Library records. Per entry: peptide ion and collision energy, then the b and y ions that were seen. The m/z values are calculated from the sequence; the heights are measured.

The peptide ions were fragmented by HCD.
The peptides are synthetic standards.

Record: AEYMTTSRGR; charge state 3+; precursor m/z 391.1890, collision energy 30
  {486.240, 100} = y(8)++
  {404.708, 39} = y(7)++
  {550.761, 19} = y(9)++
  {339.188, 18} = y(6)++
  {201.087, 16} = b(2)
  {175.119, 8} = y(1)
  {677.369, 7} = y(6)
  {232.140, 3} = y(2)
  {288.664, 3} = y(5)++
  {576.321, 2} = y(5)
  {808.409, 1} = y(7)

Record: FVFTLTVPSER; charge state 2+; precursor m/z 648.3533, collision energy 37
  {688.362, 100} = y(6)
  {488.246, 81} = y(4)
  {1049.563, 64} = y(9)
  {247.144, 58} = b(2)
  {902.494, 54} = y(8)
  {801.446, 52} = y(7)
  {587.315, 33} = y(5)
  {175.119, 24} = y(1)
  {394.213, 6} = b(3)
  {304.162, 4} = y(2)
  {495.260, 4} = b(4)
  {391.194, 3} = y(3)
  {1148.631, 2} = y(10)

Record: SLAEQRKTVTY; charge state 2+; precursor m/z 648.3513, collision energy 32
  {201.123, 100} = b(2)
  {1095.579, 71} = y(9)
  {283.129, 70} = y(2)
  {914.505, 61} = b(8)
  {548.293, 57} = y(9)++
  {813.458, 56} = b(7)
  {457.756, 46} = b(8)++
  {507.291, 35} = b(9)++
  {1013.574, 31} = b(9)
  {1024.542, 31} = y(8)
  {895.500, 28} = y(7)
  {272.160, 27} = b(3)
  {182.081, 26} = y(1)
  {557.814, 26} = b(10)++
  {604.835, 20} = y(10)++
  {512.775, 10} = y(8)++
  {685.363, 10} = b(6)
  {767.441, 10} = y(6)
  {407.233, 9} = b(7)++
  {401.203, 7} = b(4)
  {448.253, 7} = y(7)++
  {611.340, 5} = y(5)
  {382.197, 3} = y(3)
  {1114.621, 3} = b(10)

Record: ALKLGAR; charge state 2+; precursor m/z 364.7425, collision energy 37
  {416.262, 100} = y(4)
  {544.357, 58} = y(5)
  {175.119, 43} = y(1)
  {303.178, 39} = y(3)
  {272.682, 4} = y(5)++
  {246.156, 3} = y(2)

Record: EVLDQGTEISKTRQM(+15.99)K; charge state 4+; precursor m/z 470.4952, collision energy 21
  {513.259, 100} = y(13)+++
  {550.954, 83} = y(14)+++
  {432.231, 35} = y(11)+++
  {474.917, 31} = y(12)+++
  {647.843, 25} = y(11)++
  {229.118, 15} = b(2)
  {568.808, 8} = y(9)++
  {711.872, 8} = y(12)++
  {504.287, 6} = y(8)++
  {769.386, 6} = y(13)++
  {619.332, 5} = y(10)++
  {447.745, 3} = y(7)++
  {413.224, 2} = y(10)+++
  {457.229, 2} = b(4)
  {147.113, 1} = y(1)